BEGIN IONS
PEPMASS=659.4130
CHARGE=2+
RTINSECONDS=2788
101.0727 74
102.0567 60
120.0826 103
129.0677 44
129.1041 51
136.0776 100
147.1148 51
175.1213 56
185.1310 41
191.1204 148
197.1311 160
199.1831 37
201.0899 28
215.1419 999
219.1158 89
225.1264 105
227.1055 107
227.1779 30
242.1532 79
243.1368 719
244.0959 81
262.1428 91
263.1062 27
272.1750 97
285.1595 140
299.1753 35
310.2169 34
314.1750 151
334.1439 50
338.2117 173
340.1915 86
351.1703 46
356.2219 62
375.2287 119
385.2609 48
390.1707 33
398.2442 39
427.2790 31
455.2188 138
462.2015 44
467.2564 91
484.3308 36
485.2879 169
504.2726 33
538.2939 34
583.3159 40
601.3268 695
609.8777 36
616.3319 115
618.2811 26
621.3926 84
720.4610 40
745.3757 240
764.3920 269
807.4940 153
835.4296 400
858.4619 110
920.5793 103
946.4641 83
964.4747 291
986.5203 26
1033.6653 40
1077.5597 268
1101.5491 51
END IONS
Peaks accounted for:
m/z 175.1213: y1
m/z 272.1750: y2
m/z 385.2609: y3
m/z 484.3308: y4
m/z 621.3926: y5
m/z 720.4610: y6
m/z 807.4940: y7
m/z 920.5793: y8
m/z 1033.6653: y9
m/z 609.8777: y11++
m/z 285.1595: b3
m/z 398.2442: b4
m/z 129.1041: a2
m/z 101.0727: Q immonium
Potential peptides:
1) VGQLLSVHVIPR 0.90
Modifications: none | Molecular formula: C60H104N18O15 | Calculated monoisotopic mass: 1316.7929 Da | Mass error: +14.1 ppm | Bond coverage: 10 of 11 | Protein: BMC domain-containing protein (RAK27_04080, A0AAW9K0D6) | Position in protein: 69-80 | Organism: Carnobacterium maltaromaticum | Stretches of unproven order: G2-Q3

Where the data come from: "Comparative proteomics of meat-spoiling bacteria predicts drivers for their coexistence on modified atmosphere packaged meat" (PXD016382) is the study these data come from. Conditions of this sample: material: bacterial cells; medium: meat simulation medium; time: exponential growth phase. enzyme=trypsin. The fragmentation method was HCD, and the measurements were made on Q Exactive HF-X.